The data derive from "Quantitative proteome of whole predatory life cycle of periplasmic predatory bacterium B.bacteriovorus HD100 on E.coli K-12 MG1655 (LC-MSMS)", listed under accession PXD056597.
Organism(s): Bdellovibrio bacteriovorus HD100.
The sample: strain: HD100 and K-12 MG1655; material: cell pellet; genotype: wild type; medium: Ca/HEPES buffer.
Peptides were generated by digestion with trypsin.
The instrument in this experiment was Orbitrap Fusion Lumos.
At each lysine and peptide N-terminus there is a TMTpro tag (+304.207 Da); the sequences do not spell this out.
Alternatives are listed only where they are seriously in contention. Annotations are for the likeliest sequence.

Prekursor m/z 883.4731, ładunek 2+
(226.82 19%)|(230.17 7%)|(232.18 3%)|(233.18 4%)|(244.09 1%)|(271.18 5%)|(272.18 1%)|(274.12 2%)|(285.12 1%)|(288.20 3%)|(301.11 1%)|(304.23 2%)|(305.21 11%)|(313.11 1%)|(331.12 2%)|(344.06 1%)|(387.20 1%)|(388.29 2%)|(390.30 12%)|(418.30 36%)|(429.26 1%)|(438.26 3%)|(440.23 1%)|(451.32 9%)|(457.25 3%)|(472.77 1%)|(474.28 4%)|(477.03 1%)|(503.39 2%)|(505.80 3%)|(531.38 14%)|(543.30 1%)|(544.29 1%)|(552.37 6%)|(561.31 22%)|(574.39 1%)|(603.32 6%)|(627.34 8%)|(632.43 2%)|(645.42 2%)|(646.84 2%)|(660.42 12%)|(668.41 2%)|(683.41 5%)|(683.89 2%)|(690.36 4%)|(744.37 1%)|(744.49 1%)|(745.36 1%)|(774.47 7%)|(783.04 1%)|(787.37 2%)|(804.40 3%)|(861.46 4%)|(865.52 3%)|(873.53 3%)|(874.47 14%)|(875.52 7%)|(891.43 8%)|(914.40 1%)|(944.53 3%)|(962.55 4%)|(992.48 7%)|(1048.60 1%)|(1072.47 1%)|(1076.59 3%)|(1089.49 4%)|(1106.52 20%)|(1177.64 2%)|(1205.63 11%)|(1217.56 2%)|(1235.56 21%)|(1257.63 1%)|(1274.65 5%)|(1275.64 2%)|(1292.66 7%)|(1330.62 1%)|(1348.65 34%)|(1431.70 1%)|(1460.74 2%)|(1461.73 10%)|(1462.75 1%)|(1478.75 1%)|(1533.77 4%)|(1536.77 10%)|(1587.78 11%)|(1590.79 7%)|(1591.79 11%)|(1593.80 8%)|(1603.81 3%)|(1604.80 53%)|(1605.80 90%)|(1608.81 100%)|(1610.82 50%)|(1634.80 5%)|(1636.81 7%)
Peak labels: 288.20 (y2 +LR), 474.28 (y3 +W), 561.31 (y4 +S), 690.36 (y5 +E), 804.40 (y6 +N), 891.43 (y7 +S), 992.48 (y8 +T), 1106.52 (y9 +N), 1235.56 (y10 +E), 1348.65 (y11 +L), 418.30 (b1 +L), 531.38 (b2 +L), 660.42 (b3 +E), 774.47 (b4 +N), 875.52 (b5 +T), 962.55 (b6 +S), 1076.59 (b7 +N), 1205.63 (b8 +E), 1292.66 (b9 +S), 1478.75 (b10 +W), 271.18 (y2-NH3), 457.25 (y3-NH3), 543.30 (y4-H2O), 544.29 (y4-NH3), 787.37 (y6-NH3), 1089.49 (y9-NH3), 1217.56 (y10-H2O), 1330.62 (y11-H2O), 944.53 (b6-H2O), 1274.65 (b9-H2O), 1275.64 (b9-NH3), 1460.74 (b10-H2O), 1461.73 (b10-NH3), 390.30 (a1), 503.39 (a2), 632.43 (a3), 1177.64 (a8), 874.47 (parent-H2O²⁺), 313.11 (int. SNE-H2O), 331.12 (int. SNE), 387.20 (int. SWL), 305.21 (cleaved tag)
Top candidate: LLENTSNESWLR
How sure: 99%
PTMs: only the fixed ones
Formula: C71[13C]7H125N19[15N]2O25
Theoretical neutral mass: 1764.9331 Da
Precursor mass error: -0.8 ppm
Explained intensity: 40%
Species: Bdellovibrio bacteriovorus
Apparently also in the isolation window: GVLAVEHNELVSVDFNGNK/3 at m/z 883.82, with 451.32 (y1), 574.39 (b3), 645.42 (b4), 744.49 (b5), 873.53 (b6)